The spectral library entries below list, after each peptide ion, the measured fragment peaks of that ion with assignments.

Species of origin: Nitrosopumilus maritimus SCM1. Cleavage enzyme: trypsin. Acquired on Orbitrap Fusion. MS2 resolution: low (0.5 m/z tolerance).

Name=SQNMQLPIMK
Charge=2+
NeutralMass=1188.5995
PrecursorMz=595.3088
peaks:
129.1,24% "y1-H2O"
130.1,8%
147.1,13% "y1"
155.1,6%
159.1,5%
173.1,6%
181.1,19%
183.1,6%
199.1,7% "b2-NH3"
211.2,9%
214.1,8%
216.1,48% "b2"
217.1,10%
218.1,5%
226.1,7%
246.1,8%
260.2,9% "y2-H2O"
278.2,26% "y2"
298.2,7%
313.2,8% "b3-NH3"
330.2,16% "b3"
357.1,7%
374.2,12% "y3-NH3"
391.2,7% "y3"
415.1,5%
461.1,6% "b4"
475.3,5%
487.2,6%
488.4,100% "y4"
489.3,19% "y4 isotope"
527.2,5%
529.3,5%
536.1,5%
543.3,5%
545.2,7%
555.2,5%
572.3,7% "b5-NH3"
583.7,5%
584.4,5% "y5-NH3"
587.3,7%
601.4,32% "y5"
602.4,6% "y5 isotope"
685.4,9% "b6-NH3"
702.4,5% "b6"
712.5,14% "y6-NH3"
713.4,6% "y6-NH3 isotope"
729.5,17% "y6"
730.5,8% "y6 isotope"
743.5,6%
773.4,7%
774.4,9%
775.4,23%
776.3,6%
800.4,10%
860.5,21% "y7"
861.6,10% "y7 isotope"
871.5,6%
957.5,9% "y8-NH3"
974.6,48% "y8"
975.5,34% "y8 isotope"
988.6,7%
1085.5,5% "y9-NH3"
1113.5,7%
1114.5,6%
P(correct): 99%

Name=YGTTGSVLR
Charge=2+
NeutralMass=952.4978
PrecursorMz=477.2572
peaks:
115.1,5%
129.2,6%
130.1,13%
131.1,5%
132.1,6%
136.1,100%
137.1,7%
147.1,7%
148.1,6%
157.1,5% "y1-H2O"
159.1,7%
175.1,20% "y1"
185.1,11%
187.1,9%
193.2,14% "a2"
203.2,5% "b2-H2O"
215.2,19%
221.1,30% "b2"
242.2,5%
243.2,8%
246.2,19%
247.2,9%
271.2,4% "y2-NH3"
274.2,9%
276.2,6%
288.2,6% "y2"
304.2,5% "b3-H2O"
322.2,7% "b3"
336.2,8%
349.2,20%
349.7,6%
358.3,12% "y7-H2O^2+"
377.8,8%
378.3,4%
386.8,32% "y8-H2O^2+"
387.3,26% "y3"
397.3,5%
432.3,7%
459.3,5%
459.8,10%
460.3,6%
468.3,11% "parent-H2O^2+"
468.8,7%
474.3,13% "y4"
479.3,6%
531.4,78% "y5"
532.4,21% "y5 isotope"
547.3,5%
578.3,5%
632.4,58% "y6"
633.4,20% "y6 isotope"
678.4,11%
679.4,26%
680.3,6%
710.4,15%
711.4,7%
712.4,15%
733.5,36% "y7"
734.4,15% "y7 isotope"
772.5,17% "y8-H2O"
773.5,7%
790.5,63% "y8"
791.5,28% "y8 isotope"
841.4,9%
P(correct): 99%